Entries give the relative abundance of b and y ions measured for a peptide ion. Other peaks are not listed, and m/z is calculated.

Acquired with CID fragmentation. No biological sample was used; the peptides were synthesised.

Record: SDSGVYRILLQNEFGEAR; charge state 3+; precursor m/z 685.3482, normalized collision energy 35
246.156 ... 7 y2
290.098 ... 2 b3
375.199 ... 4 y3
383.180 ... 2 b7(2+)
411.691 ... 2 y7(2+)
432.220 ... 43 y4
439.722 ... 4 b8(2+)
446.188 ... 11 b5
475.720 ... 11 y8(2+)
496.264 ... 26 b9(2+)
532.262 ... 18 y9(2+)
552.806 ... 34 b10(2+)
579.289 ... 85 y5
588.804 ... 5 y10(2+)
609.251 ... 6 b6
616.835 ... 28 b11(2+)
645.346 ... 4 y11(2+)
673.857 ... 63 b12(2+)
708.331 ... 17 y6
723.397 ... 8 y12(2+)
738.378 ... 100 b13(2+)
765.353 ... 5 b7
804.928 ... 65 y13(2+)
811.912 ... 39 b14(2+)
822.374 ... 30 y7
840.423 ... 7 b15(2+)
854.462 ... 9 y14(2+)
878.437 ... 8 b8
882.973 ... 15 y15(2+)
904.944 ... 7 b16(2+)
926.489 ... 34 y16(2+)
940.463 ... 10 b17(2+)
950.433 ... 17 y8
991.521 ... 23 b9
1063.517 ... 21 y9
1104.605 ... 13 b10
1232.663 ... 3 b11

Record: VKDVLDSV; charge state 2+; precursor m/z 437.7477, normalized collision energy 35
205.118 ... 45 y2
228.171 ... 27 b2
320.145 ... 41 y3
343.198 ... 8 b3
379.208 ... 16 b7(2+)
388.213 ... 2 y7(2+)
442.266 ... 8 b4
532.298 ... 2 y5
555.350 ... 100 b5
647.325 ... 29 y6
670.377 ... 60 b6
757.409 ... 52 b7
775.420 ... 14 y7

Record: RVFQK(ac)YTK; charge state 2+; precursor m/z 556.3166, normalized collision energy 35
248.160 ... 28 y2
256.177 ... 3 b2
351.208 ... 28 b5(2+)
403.245 ... 12 b3
411.224 ... 20 y3
432.740 ... 3 b6(2+)
478.266 ... 2 y7(2+)
483.264 ... 45 b7(2+)
531.304 ... 33 b4
581.329 ... 14 y4
701.409 ... 79 b5
709.388 ... 5 y5
856.456 ... 8 y6
864.473 ... 100 b6
955.525 ... 12 y7
965.520 ... 82 b7

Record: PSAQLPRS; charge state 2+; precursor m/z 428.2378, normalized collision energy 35
185.092 ... 39 b2
256.129 ... 14 b3
262.151 ... 8 y2
336.195 ... 27 y6(2+)
359.204 ... 98 y3
375.716 ... 14 b7(2+)
379.711 ... 33 y7(2+)
384.188 ... 45 b4
472.288 ... 65 y4
497.272 ... 33 b5
594.325 ... 4 b6
600.346 ... 53 y5
671.383 ... 100 y6
750.426 ... 2 b7
758.416 ... 67 y7

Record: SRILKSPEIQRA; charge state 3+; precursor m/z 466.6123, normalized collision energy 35
246.156 ... 3 y2
299.705 ... 4 b5(2+)
343.221 ... 13 b6(2+)
357.224 ... 100 b3
374.215 ... 17 y3
391.748 ... 27 b7(2+)
400.717 ... 20 y7(2+)
456.269 ... 12 b8(2+)
470.309 ... 2 b4
487.299 ... 49 y4
512.811 ... 5 b9(2+)
521.306 ... 2 y9(2+)
576.840 ... 1 b10(2+)
598.404 ... 75 b5
616.341 ... 22 y5
655.899 ... 2 y11(2+)
685.436 ... 15 b6
713.394 ... 20 y6
782.488 ... 2 b7
800.426 ... 5 y7

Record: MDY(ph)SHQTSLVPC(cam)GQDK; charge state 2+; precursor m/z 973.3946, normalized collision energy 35
447.220 ... 4 y4
577.136 ... 2 b4
607.250 ... 3 y5
685.330 ... 2 y12(2+)
704.303 ... 100 y6
714.195 ... 4 b5
728.846 ... 3 y13(2+)
803.372 ... 18 y7
842.254 ... 12 b6
850.361 ... 8 y14(2+)
900.342 ... 4 b15(2+)
907.874 ... 2 y15(2+)
916.456 ... 6 y8
943.302 ... 6 b7
1003.488 ... 8 y9
1030.334 ... 3 b8
1104.535 ... 11 y10
1143.418 ... 8 b9
1232.594 ... 5 y11
1242.486 ... 88 b10
1339.539 ... 1 b11
1369.653 ... 3 y12
1499.569 ... 2 b12
1684.650 ... 2 b14
1799.677 ... 2 b15

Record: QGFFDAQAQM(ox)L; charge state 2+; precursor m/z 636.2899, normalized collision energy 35
279.137 ... 35 y2
333.156 ... 8 b3
407.196 ... 27 y3
478.233 ... 87 y4
480.224 ... 21 b4
595.251 ... 25 b5
606.292 ... 56 y5
666.288 ... 31 b6
677.329 ... 17 y6
792.356 ... 31 y7
794.347 ... 100 b7
865.384 ... 33 b8
939.424 ... 8 y8
993.442 ... 63 b9
1086.492 ... 2 y9
1140.478 ... 10 b10
1143.514 ... 2 y10

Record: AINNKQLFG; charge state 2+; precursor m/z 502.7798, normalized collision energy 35
185.128 ... 9 b2
223.108 ... 38 y2
299.171 ... 3 b3
335.188 ... 1 b6(2+)
336.192 ... 5 y3
353.698 ... 15 y6(2+)
391.730 ... 8 b7(2+)
410.719 ... 16 y7(2+)
413.214 ... 5 b4
464.250 ... 5 y4
465.264 ... 100 b8(2+)
467.261 ... 5 y8(2+)
541.309 ... 5 b5
592.345 ... 6 y5
669.368 ... 9 b6
706.388 ... 7 y6
782.452 ... 68 b7
820.431 ... 35 y7

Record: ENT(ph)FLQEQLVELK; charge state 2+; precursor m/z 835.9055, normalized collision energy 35
244.093 ... 4 b2
260.197 ... 18 y2
365.229 ... 1 y6(2+)
389.239 ... 51 y3
425.107 ... 9 b3
429.750 ... 5 y7(2+)
488.308 ... 52 y4
493.779 ... 8 y8(2+)
550.322 ... 8 y9(2+)
572.175 ... 9 b4
601.392 ... 42 y5
623.856 ... 7 y10(2+)
685.259 ... 21 b5
714.363 ... 21 y11(2+)
729.451 ... 44 y6
771.384 ... 44 y12(2+)
813.318 ... 62 b6
858.493 ... 59 y7
942.360 ... 2 b7
986.552 ... 100 y8
1070.419 ... 12 b8
1099.636 ... 64 y9
1183.503 ... 8 b9
1246.704 ... 13 y10
1282.572 ... 13 b10
1411.614 ... 11 b11
1427.718 ... 13 y11
1524.698 ... 7 b12

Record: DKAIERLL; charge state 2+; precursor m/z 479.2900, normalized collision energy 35
214.629 ... 2 b4(2+)
244.129 ... 15 b2
245.186 ... 4 y2
279.150 ... 4 b5(2+)
315.166 ... 12 b3
357.201 ... 6 b6(2+)
401.287 ... 11 y3
413.743 ... 29 b7(2+)
421.777 ... 65 y7(2+)
428.250 ... 11 b4
530.330 ... 34 y4
557.293 ... 4 b5
643.414 ... 58 y5
713.394 ... 7 b6
714.451 ... 100 y6
826.478 ... 4 b7

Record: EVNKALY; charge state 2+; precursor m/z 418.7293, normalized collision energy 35
182.081 ... 100 y1
229.118 ... 3 b2
295.165 ... 8 y2
304.674 ... 3 y5(2+)
366.202 ... 8 y3
494.297 ... 3 y4
608.340 ... 13 y5
655.377 ... 19 b6

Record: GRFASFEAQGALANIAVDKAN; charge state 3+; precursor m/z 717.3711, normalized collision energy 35
447.220 ... 10 y4
546.288 ... 14 y5
561.770 ... 7 b11(2+)
617.325 ... 31 y6
618.312 ... 28 b12(2+)
653.831 ... 3 b13(2+)
730.409 ... 3 y7
767.394 ... 24 b15(2+)
802.913 ... 10 b16(2+)
844.452 ... 17 y8
852.447 ... 24 b17(2+)
909.960 ... 41 b18(2+)
915.489 ... 7 y9
974.008 ... 100 b19(2+)

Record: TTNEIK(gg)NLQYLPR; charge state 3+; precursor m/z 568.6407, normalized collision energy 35
175.119 ... 6 y1
203.103 ... 9 b2
272.172 ... 14 y2
274.663 ... 2 y4(2+)
317.146 ... 1 b3
338.692 ... 8 y5(2+)
385.256 ... 16 y3
395.235 ... 10 y6(2+)
401.209 ... 2 b6(2+)
446.188 ... 11 b4
452.256 ... 12 y7(2+)
458.230 ... 5 b7(2+)
514.772 ... 10 b8(2+)
548.319 ... 87 y4
559.272 ... 100 b5
573.325 ... 1 y8(2+)
578.801 ... 6 b9(2+)
629.867 ... 18 y9(2+)
660.333 ... 7 b10(2+)
676.378 ... 36 y5
694.388 ... 13 y10(2+)
716.875 ... 6 b11(2+)
751.410 ... 87 y11(2+)
765.402 ... 2 b12(2+)
789.462 ... 6 y6
801.410 ... 10 b6
903.505 ... 4 y7
915.453 ... 4 b7
1028.537 ... 2 b8